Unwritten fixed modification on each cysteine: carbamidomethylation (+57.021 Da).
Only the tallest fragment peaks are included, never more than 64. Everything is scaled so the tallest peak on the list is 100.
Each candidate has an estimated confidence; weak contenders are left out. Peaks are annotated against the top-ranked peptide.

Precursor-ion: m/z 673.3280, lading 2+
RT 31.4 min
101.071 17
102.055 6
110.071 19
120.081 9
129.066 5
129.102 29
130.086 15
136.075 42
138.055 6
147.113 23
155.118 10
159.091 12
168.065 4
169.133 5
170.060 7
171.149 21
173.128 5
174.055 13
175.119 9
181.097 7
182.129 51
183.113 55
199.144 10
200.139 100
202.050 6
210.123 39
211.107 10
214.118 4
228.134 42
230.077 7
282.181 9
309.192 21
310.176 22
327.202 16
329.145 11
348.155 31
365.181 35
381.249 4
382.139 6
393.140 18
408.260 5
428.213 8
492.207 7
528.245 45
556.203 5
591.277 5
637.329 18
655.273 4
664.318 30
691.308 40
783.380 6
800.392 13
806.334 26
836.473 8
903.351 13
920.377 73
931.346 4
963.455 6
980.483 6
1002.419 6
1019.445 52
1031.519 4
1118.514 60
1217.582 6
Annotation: [(147.113, "y1+ +K"), (365.181, "y2+ +W(+31.99)"), (528.245, "y3+ +Y"), (691.308, "y4+ +Y"), (806.334, "y5+ +D"), (920.377, "y6+ +N"), (1019.445, "y7+ +V"), (1118.514, "y8+ +V"), (1217.582, "y9+ +V"), (228.134, "b2+ +QV"), (327.202, "b3+ +V"), (129.102, "y1-H2O+"), (130.086, "y1-NH3+"), (348.155, "y2-NH3+"), (903.351, "y6-NH3+"), (1002.419, "y7-NH3+"), (210.123, "b2-H2O+"), (211.107, "b2-NH3+"), (309.192, "b3-H2O+"), (310.176, "b3-NH3+"), (408.260, "b4-H2O+"), (637.329, "b6-H2O+"), (800.392, "b7-H2O+"), (963.455, "b8-H2O+"), (101.071, "a1+"), (200.139, "a2+"), (664.318, "parent-H2O++"), (171.149, "int. VV-CO"), (199.144, "int. VV"), (214.118, "int. VN"), (230.077, "int. ND"), (329.145, "int. VND"), (382.139, "int. YW(+31.99)"), (393.140, "int. NDY"), (428.213, "int. VVND"), (492.207, "int. VNDY"), (556.203, "int. NDYY"), (136.075, "immonium Y"), (159.091, "immonium W")]
Ranked matches:
- QVVVNDYYW(+31.99)K: good, 90%
Formula: C63H88N14O19 | Calculated mass: 1344.6350 Da | Share of listed intensity explained: 78% | Bond coverage: 9 of 9 | From protein: Complement component C6 (C6, E9Q6D8) | Position in protein: 49-58 | Measured neutral mass: 1344.641 Da

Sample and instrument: Sample species: Mus musculus. The sample: material: blood plasma. The protease here was trypsin. Fragmentation type: HCD.